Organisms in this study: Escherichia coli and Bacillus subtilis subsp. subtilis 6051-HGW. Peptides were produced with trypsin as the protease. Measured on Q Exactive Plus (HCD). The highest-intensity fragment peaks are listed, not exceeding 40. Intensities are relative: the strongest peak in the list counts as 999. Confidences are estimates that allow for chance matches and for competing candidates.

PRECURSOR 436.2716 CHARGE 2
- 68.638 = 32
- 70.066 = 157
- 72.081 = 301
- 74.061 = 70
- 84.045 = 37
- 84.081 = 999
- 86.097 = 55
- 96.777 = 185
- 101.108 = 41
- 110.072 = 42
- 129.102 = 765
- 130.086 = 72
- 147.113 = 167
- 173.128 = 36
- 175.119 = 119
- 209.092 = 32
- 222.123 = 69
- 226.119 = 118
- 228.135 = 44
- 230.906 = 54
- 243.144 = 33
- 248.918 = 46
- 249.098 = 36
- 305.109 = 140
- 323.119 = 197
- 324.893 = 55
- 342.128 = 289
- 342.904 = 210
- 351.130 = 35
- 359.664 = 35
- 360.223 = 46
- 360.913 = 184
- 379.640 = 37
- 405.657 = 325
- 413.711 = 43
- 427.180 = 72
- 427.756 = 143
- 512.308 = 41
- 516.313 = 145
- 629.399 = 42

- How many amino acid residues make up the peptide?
  8 residues.

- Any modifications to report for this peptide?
  None to report.

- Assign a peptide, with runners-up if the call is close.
  - KNIGVNVK, high, 95%

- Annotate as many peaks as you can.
  147.113 y1
360.223 y3
516.313 y5
629.399 y6
243.144 b2
129.102 y1-H2O
130.086 y1-NH3
226.119 b2-NH3
101.108 a1
427.756 precursor-NH3++
72.081 imm(V)
84.081 imm(K-NH3)
86.097 imm(L/I)